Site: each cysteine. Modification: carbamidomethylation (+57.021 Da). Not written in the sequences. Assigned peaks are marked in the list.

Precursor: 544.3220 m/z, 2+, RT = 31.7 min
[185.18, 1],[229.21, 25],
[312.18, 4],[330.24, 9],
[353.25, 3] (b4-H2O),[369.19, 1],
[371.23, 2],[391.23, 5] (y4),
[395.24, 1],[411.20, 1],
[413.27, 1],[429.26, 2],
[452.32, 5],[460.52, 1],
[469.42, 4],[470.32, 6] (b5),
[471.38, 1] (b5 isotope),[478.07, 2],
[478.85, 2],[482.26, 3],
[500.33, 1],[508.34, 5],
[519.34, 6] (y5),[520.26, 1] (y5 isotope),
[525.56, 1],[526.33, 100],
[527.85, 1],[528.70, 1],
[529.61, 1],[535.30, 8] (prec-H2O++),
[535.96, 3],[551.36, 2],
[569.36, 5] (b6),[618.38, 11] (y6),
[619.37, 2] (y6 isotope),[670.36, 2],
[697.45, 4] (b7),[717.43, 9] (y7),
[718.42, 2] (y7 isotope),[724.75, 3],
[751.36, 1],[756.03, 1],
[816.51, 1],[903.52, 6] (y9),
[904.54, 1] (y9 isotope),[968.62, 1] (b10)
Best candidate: AISVVVKPSST [confident]
Modified residues: none; Calculated monoisotopic mass: 1086.6285 Da; Mass error: +0.9 ppm; Share of listed intensity explained: 28%; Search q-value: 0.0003; Taxon: Homo sapiens; Measured neutral mass: 1086.629 Da; Peptide ends: one end was not made by the enzyme; Order not shown by the fragments: A1-I2, S3-V4, P8-S10

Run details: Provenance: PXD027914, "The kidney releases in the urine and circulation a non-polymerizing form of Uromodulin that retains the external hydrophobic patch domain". Source species: Homo sapiens. The sample: method: Orbitrap Fusion Lumos, chymotrypsin digest, CID. Digestion of the proteins employed chymotrypsin. Precursors were fragmented using CID. Fragments were measured at unit resolution, so match them within 0.5 m/z.